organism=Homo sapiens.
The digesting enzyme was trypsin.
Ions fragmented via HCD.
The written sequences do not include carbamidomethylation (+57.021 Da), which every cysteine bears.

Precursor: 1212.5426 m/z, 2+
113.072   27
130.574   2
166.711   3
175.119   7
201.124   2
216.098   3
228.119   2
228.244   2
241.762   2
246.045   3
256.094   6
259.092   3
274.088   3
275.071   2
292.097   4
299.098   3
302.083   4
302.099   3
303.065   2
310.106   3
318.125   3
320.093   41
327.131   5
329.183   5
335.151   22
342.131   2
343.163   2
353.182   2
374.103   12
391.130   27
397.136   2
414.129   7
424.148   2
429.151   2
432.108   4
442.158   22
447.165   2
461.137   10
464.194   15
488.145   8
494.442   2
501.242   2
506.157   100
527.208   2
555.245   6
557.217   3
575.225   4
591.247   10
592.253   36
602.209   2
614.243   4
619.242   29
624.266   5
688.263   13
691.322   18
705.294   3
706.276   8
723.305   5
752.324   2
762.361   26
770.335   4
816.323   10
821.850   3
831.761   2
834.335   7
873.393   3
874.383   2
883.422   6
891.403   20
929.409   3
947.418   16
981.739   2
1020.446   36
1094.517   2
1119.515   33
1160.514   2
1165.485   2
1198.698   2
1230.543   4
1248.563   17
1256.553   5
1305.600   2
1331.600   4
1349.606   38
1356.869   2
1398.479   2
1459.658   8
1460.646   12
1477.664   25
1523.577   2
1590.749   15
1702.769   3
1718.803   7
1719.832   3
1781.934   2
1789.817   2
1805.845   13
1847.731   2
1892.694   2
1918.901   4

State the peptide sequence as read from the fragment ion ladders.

The uncharged mass of the precursor at m/z 1212.5426 (2+) is 2423.071 Da.

y series, read from the C-terminus, starting from water plus a proton (19.018):
y1 175.119: +156.101 = R
y2 335.151: +160.032 = C(+57.02)
y3 464.194: +129.043 = E
y4 592.253: +128.059 = Q
y5 691.322: +99.069 = V
y6 762.361: +71.039 = A
y7 891.403: +129.042 = E
y8 1020.446: +129.043 = E
y9 1119.515: +99.069 = V
y10 1248.563: +129.048 = E
y ion 1805.845: +557.282 = a gap, left open
From the last y ion to the intact peptide (MH+): 618.23 = a gap, left open

The b series goes from the N-terminus, and its starting value is a proton (1.007):
b ion 391.130: +390.123 = a gap, left open
b ion 506.157: +115.027 = D
b ion 619.242: +113.085 = L/I

These singly charged ions give only part of the sequence: <390.123>DL<557.282>EVEEAVQECR. I and L are not distinguished.

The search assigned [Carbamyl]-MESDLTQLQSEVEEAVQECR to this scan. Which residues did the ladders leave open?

390.123: [Carbamyl]-MES, 390.121 by calculation
557.282: TQLQS, 557.281 by calculation
Calculated mass 2423.058 Da; observed 2423.071 Da.

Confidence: very high
Peak identities: 506.16 b(4); 592.25 y(4); 1020.45 y(8); 1119.52 y(9); 619.24 b(5); 391.13 b(3); 762.36 y(6); 335.15 y(2); 891.40 y(7); 691.32 y(5); 1248.56 y(10); 464.19 y(3); 1805.85 y(15); 591.25 a(5); 488.15 b(4)-18; 175.12 y(1); 329.18 int(LQS); 575.23 y(4)-17; 1230.54 y(10)-18; 216.10 int(QS); 873.39 y(7)-18; 318.13 y(2)-17; 259.09 int(EE); 874.38 y(7)-17; 447.17 y(3)-17